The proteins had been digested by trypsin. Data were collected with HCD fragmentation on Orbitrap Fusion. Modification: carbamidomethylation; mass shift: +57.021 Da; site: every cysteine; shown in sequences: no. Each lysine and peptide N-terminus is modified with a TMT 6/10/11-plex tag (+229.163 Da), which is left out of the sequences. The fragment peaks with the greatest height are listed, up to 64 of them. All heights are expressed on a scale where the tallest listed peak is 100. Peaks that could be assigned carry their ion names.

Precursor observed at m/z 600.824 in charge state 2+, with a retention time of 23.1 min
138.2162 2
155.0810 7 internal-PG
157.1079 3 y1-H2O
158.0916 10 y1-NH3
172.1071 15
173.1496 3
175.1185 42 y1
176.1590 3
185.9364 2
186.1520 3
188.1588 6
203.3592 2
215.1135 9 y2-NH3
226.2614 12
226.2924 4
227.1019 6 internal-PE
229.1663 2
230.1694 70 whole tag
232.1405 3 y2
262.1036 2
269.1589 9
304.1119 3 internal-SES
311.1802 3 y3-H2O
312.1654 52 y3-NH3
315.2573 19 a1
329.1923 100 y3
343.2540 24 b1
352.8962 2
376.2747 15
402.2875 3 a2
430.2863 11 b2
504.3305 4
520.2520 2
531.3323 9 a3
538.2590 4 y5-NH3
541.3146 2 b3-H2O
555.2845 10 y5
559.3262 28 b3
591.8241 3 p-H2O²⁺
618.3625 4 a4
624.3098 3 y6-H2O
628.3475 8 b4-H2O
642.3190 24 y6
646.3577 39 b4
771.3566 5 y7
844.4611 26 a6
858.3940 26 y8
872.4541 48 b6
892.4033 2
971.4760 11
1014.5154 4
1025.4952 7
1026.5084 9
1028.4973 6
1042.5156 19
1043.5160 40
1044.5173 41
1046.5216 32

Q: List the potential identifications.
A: LSESPEPGR - 99%

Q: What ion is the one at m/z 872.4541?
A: m/z 872.4541 is b6: the first 6 residues (LSESPE), charge 1+.

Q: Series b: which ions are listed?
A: b1, b2, b3, b4 and b6.